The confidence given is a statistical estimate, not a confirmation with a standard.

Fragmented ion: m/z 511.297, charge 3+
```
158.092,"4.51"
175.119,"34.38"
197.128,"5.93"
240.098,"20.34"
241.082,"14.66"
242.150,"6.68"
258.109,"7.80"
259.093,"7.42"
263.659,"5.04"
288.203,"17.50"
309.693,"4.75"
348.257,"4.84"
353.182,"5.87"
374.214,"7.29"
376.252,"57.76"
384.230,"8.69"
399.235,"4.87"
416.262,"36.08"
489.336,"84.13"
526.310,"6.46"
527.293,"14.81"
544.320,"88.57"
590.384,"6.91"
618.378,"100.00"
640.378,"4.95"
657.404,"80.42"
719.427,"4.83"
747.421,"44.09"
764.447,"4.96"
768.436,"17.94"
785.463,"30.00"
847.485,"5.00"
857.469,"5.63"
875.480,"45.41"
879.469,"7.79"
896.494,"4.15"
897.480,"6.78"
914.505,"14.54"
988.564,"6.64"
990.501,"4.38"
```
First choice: (tmtpro)-ALEEQLQQIR
Match probability: 99%
Modifications: a TMTpro tag on the N-terminus
Elemental formula: C60[13C]7H115N17[15N]2O21
Explained intensity: 94%
Cleavage: one end was not made by the enzyme
Peaks accounted for: 618.378 is b3; 544.320 is y4; 489.336 is b2; 657.404 is y5; 376.252 is b1; 875.480 is b5; 747.421 is b4; 416.262 is y3; 175.119 is y1; 785.463 is y6; 240.098 is EQ-H2O internal; 768.436 is y6-NH3; 288.203 is y2; 527.293 is y4-NH3; 241.082 is EE-H2O internal; 914.505 is y7; 258.109 is EQ internal; 259.093 is EE internal; 590.384 is a3; 897.480 is y7-NH3; 242.150 is QL internal; 988.564 is b6; 526.310 is y4-H2O; 857.469 is b5-H2O; 847.485 is a5; 640.378 is y5-NH3; 399.235 is y3-NH3; 348.257 is a1; 719.427 is a4; 158.092 is y1-NH3; 896.494 is y7-H2O

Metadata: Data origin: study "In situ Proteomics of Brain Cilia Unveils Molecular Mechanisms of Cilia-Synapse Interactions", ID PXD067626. Organism(s): Mus musculus. Sample conditions: extract: streptavidin-enriched biotinylated proteins; fraction: fraction 4. Proteolysis was carried out with trypsin. The method of fragmentation was HCD.